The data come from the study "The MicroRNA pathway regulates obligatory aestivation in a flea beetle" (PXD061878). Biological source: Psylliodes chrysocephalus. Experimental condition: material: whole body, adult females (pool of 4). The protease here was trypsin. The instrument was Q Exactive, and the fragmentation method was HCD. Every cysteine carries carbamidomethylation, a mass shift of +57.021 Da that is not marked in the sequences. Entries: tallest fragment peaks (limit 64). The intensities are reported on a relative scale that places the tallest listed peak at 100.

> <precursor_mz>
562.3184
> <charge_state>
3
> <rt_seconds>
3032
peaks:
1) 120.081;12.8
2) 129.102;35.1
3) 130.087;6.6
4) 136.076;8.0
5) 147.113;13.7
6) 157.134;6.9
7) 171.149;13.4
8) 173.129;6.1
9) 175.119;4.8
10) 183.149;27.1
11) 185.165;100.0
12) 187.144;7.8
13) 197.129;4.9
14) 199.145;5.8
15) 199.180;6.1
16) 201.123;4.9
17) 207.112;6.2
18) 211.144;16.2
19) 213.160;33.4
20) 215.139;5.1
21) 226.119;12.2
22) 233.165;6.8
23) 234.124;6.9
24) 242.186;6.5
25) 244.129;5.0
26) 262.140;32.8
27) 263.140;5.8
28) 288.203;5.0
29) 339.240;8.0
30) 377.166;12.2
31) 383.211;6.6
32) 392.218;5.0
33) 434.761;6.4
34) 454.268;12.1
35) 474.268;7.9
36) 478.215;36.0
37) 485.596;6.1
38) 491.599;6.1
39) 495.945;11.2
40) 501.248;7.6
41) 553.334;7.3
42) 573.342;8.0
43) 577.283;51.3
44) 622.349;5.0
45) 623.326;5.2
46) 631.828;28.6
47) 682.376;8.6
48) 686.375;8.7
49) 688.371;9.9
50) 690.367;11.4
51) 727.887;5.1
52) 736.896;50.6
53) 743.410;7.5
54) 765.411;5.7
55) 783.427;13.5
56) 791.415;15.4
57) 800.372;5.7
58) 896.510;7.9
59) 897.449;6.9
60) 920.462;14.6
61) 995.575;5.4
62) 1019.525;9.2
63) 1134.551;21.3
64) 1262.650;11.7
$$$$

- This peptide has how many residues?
  The peptide is 15 residues long.

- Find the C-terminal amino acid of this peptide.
  Lysine, K.

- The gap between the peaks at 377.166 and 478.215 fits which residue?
  Spacing 101.049 -> threonine (T), residue mass 101.048.

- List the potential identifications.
  VLPLKDVETIVTDDK
Confidence: 99%

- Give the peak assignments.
  a2	185.165
y5	577.283
y13++	736.896
y4	478.215
y1-H2O	129.102
b2	213.160
y2	262.140
y11++	631.828
internal LP-CO	183.149
y10	1134.551
internal LP	211.144
y7	791.415
y8	920.462
y1	147.113
y3	377.166
internal PLKD	454.268
y11	1262.650
y6	690.367
y12++	688.371
y9	1019.525
internal PLKDVE	682.376
internal PLK	339.240
internal TI-CO	187.144
internal PLKDV	553.334
y1-NH3	130.087
internal LK	242.186
y13+++	491.599
internal VT-CO	173.129
b9	995.575
y13-H2O++	727.887
internal TI	215.139
y2-H2O	244.129
internal TI-H2O	197.129
internal VT	201.123